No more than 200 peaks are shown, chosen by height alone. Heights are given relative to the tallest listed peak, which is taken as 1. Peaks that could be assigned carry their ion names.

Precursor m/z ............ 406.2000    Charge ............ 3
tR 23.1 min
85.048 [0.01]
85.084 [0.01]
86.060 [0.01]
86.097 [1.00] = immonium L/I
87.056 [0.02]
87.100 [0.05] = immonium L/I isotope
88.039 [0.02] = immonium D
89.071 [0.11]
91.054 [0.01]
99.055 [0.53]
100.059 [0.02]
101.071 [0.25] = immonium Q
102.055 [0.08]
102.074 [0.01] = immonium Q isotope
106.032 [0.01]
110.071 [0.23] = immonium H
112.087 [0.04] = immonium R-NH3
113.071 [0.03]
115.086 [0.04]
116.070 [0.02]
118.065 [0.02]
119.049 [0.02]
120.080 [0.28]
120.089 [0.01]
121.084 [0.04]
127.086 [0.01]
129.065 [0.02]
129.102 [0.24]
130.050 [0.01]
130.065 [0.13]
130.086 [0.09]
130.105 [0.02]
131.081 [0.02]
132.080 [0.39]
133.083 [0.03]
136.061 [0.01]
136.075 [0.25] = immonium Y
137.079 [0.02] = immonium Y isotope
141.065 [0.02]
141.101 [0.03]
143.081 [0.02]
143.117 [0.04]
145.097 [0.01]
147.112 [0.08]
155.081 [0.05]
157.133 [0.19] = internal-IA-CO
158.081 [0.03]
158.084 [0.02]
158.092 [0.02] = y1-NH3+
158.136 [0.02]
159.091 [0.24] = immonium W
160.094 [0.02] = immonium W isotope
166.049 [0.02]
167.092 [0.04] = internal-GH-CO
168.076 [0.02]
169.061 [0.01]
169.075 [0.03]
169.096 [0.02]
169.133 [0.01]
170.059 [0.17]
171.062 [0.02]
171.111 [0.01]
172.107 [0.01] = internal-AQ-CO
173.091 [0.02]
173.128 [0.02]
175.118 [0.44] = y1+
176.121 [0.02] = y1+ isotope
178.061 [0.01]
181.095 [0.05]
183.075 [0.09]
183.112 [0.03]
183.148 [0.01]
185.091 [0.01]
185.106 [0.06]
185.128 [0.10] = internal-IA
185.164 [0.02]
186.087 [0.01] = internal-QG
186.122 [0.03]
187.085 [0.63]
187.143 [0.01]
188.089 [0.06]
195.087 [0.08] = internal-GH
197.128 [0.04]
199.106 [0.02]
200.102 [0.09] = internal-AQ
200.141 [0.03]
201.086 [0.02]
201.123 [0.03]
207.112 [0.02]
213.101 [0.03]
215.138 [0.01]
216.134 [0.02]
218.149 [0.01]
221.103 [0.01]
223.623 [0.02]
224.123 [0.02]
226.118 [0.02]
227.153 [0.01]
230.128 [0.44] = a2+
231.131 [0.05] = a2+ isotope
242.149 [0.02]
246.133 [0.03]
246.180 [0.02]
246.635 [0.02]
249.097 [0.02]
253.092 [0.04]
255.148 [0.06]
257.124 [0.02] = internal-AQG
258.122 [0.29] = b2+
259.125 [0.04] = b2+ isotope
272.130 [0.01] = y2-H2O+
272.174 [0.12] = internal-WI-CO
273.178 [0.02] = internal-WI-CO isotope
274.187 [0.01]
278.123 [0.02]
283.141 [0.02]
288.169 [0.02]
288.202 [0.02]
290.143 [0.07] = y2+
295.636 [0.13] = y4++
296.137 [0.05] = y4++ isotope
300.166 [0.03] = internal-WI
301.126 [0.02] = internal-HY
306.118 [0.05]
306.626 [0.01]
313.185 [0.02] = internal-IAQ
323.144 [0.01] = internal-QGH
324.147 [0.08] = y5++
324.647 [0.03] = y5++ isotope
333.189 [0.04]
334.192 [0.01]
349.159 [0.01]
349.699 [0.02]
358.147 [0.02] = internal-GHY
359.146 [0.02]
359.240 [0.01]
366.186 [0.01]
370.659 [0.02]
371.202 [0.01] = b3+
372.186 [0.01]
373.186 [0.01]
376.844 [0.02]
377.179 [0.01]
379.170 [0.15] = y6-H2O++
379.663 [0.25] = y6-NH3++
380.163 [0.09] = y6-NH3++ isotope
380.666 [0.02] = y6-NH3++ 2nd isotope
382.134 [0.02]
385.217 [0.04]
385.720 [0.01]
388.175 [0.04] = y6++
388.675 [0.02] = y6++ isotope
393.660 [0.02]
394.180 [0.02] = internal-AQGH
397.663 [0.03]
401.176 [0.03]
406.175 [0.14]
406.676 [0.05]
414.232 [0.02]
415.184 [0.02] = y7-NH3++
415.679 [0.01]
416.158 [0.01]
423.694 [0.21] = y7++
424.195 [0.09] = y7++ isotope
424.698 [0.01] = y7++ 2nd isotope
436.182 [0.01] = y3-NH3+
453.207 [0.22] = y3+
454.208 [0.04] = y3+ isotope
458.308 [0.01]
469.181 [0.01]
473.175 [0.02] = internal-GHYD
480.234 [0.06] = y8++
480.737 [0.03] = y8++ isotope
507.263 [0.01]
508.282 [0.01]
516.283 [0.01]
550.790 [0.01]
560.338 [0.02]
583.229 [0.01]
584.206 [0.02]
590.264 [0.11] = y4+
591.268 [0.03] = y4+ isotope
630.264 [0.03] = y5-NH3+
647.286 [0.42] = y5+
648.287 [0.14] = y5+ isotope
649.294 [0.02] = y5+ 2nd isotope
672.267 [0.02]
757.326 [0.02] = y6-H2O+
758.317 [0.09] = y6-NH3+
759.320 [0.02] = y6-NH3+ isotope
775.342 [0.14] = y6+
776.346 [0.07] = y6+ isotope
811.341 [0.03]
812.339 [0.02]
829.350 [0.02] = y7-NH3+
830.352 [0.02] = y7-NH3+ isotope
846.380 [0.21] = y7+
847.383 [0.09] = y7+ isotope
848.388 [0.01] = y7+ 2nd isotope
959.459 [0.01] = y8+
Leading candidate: AWIAQGHYDR
Estimated probability: 0.99
Molecular formula: C55H77N17O15
Mass error: -0.3 ppm
Bond coverage: 8 of 9
Protein match: Uncharacterized protein (PTTT1_LOCUS46883, A0A8J9SHP1)
Position in protein: 49-58
Organism: Phaeodactylum tricornutum
Observed mass: 1215.578 Da
Order not fixed by the main ion series: A1-W2

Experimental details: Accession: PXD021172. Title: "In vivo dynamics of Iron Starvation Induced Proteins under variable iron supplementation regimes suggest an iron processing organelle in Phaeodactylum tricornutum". The sample is from Phaeodactylum tricornutum. Peptides were generated by digestion with trypsin. The mass spectrometer was Q Exactive Plus.